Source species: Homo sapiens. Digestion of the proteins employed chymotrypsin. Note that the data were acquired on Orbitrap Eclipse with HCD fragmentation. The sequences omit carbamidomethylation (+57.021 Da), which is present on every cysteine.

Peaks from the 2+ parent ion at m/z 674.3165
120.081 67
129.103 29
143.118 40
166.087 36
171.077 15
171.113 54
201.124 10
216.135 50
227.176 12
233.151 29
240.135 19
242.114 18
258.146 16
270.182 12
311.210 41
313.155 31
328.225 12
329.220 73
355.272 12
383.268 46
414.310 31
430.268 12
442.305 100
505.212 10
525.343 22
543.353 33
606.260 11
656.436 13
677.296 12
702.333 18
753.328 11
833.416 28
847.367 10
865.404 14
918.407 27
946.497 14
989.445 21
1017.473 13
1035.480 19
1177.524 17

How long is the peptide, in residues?
It has 12 residues.

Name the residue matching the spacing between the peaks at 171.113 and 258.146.
Gap: 87.033 | Match: serine (S) | Residue mass: 87.032

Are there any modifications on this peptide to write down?
Modifications to report: none.

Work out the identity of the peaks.
120.081	Imm-F
143.118	a2
166.087	y1
171.113	b2
240.135	b3-H2O
258.146	b3
313.155	y2
505.212	SEKC internal
702.333	y5
918.407	y7
989.445	y8
1017.473	b10-H2O
1035.480	b10
1177.524	y10

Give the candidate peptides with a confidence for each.
VASTASEKCTFF (0.99)

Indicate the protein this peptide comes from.
Syntaxin-binding protein 6 (STXBP6, Q8NFX7), residues 112 to 123.

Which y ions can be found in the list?
y1, y2, y5, y7, y8 and y10.